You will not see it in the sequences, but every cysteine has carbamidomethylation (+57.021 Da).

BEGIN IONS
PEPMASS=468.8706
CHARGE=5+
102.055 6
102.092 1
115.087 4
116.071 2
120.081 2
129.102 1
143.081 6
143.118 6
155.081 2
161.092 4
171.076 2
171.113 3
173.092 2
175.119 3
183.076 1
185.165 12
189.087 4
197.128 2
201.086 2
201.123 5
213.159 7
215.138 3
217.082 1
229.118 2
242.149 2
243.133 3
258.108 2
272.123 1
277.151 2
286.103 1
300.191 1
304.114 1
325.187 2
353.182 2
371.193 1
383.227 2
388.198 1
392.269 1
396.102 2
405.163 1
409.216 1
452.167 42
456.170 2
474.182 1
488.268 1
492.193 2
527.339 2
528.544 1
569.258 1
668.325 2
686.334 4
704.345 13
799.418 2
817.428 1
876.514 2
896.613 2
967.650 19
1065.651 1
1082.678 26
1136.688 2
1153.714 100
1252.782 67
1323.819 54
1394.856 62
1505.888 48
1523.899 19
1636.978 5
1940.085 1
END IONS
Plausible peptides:
1) VLSTSTDLEAAVADALKKPVRR | 0.99
Monoisotopic mass: 2339.3173 Da
Share of listed intensity explained: 88%
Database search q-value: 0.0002
Precursor neutral mass: 2339.317 Da
Order not fixed by the main ion series: V1-L2, P19-R21
Peak labels:
mz,ion
175.119,y1+
527.339,y4+
392.269,y6++
896.613,y7+
967.650,y8+
1082.678,y9+
1153.714,y10+
1252.782,y11+
1323.819,y12+
1394.856,y13+
1523.899,y14+
1636.978,y15+
876.514,y16++
1940.085,y18+
213.159,b2+
300.191,b3+
488.268,b5+
704.345,b7+
817.428,b8+
1065.651,y9-NH3+
1136.688,y10-NH3+
1505.888,y14-H2O+
383.227,b4-H2O+
686.334,b7-H2O+
799.418,b8-H2O+
185.165,a2+
115.087,int. AA-CO
143.081,int. AA
143.118,int. AV-CO
161.092,int. ST-CO
171.076,int. ST-H2O
171.113,int. AV
173.092,int. EA-CO
183.076,int. EA-H2O
189.087,int. ST
197.128,int. PV
201.086,int. EA
201.123,int. LS
215.138,int. LE-CO
217.082,int. TD
229.118,int. DL
242.149,int. AAV
243.133,int. LE
258.108,int. ADA
272.123,int. EAA
286.103,int. STD-H2O
304.114,int. STD
371.193,int. EAAV
405.163,int. TSTD
102.055,immonium E

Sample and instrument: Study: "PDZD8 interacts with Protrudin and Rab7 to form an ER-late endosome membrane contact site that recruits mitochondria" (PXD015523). Source organism: Homo sapiens. Recorded for this sample: strain: HCT116; material: cells; treatment: DSP crosslinking; extract: immunoprecipitation, on-bead tryptic digest. Digested with trypsin. The peptides were measured on Q Exactive Plus. Peaks come from MaxQuant's processed lists, in which most multiply charged fragments are given as 1+.